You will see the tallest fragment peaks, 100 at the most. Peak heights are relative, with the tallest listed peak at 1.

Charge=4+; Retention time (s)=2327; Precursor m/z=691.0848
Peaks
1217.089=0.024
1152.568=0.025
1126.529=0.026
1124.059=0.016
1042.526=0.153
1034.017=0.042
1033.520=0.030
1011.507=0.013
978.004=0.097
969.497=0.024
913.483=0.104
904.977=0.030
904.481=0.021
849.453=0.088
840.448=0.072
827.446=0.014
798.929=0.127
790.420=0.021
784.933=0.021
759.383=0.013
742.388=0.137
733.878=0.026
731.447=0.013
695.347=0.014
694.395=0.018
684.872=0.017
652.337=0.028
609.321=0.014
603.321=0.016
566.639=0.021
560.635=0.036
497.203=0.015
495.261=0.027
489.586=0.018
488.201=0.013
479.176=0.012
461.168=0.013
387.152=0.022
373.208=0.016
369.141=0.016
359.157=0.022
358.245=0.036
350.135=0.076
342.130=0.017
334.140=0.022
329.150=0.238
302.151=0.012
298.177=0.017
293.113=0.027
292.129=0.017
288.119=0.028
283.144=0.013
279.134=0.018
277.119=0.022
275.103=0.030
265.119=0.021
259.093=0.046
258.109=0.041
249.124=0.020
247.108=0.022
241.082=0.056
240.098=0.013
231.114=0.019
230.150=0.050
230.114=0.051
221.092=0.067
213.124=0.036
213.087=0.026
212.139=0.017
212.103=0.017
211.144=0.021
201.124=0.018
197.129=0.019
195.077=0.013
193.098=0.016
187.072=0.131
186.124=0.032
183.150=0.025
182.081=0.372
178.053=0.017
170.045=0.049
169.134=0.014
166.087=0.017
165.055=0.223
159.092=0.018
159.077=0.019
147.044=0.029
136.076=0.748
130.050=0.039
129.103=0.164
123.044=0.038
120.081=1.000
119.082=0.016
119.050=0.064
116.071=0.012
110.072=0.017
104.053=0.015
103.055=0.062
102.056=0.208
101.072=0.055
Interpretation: KTKPIWTRNQDDITQEEYGEFY [confident]
Calculated mass: 2760.3031 Da
Precursor mass error: +2.5 ppm
Share of listed intensity explained: 79%
Bond coverage: 13 of 21
Observed mass: 2760.310 Da
Marked peaks:
  182.081 y1
  329.150 y2
  230.150 b2
  358.245 b3
  684.872 b11 2+
  742.388 b12 2+
  495.261 b12 3+
  798.929 b13 2+
  849.453 b14 2+
  566.639 b14 3+
  913.483 b15 2+
  609.321 b15 3+
  978.004 b16 2+
  652.337 b16 3+
  1042.526 b17 2+
  695.347 b17 3+
  1124.059 b18 2+
  1152.568 b19 2+
  1217.089 b20 2+
  497.203 y4-H2O
  212.139 b2-H2O
  213.124 b2-NH3
  733.878 b12-NH3 2+
  790.420 b13-NH3 2+
  840.448 b14-H2O 2+
  904.481 b15-H2O 2+
  904.977 b15-NH3 2+
  969.497 b16-NH3 2+
  1033.520 b17-H2O 2+
  1034.017 b17-NH3 2+
  159.077 int GE-CO
  183.150 int PI-CO
  187.072 int GE
  193.098 int YG-CO
  211.144 int PI
  212.103 int TQ-H2O
  221.092 int YG
  230.114 int TQ
  240.098 int QE-H2O
  241.082 int EE-H2O
  249.124 int EF-CO
  258.109 int QE
  259.093 int EE
  265.119 int EY-CO
  275.103 int EY-H2O
  277.119 int EF
  293.113 int EY
  334.140 int GEF
  350.135 int EYG
  359.157 int TQE
  369.141 int QEE-H2O
  387.152 int QEE
  479.176 int EEYG
  488.201 int TQEE
  101.072 imm. Q
  102.056 imm. E
  120.081 imm. F
  136.076 imm. Y
  159.092 imm. W

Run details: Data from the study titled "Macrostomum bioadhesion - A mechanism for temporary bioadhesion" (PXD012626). Organism of origin: Macrostomum lignano. Sample details: strain: DV1; material: tail tissue; extract: deglycosylated. Proteolytic enzyme: Lys-N. Acquisition details: instrument Q Exactive, fragmentation HCD.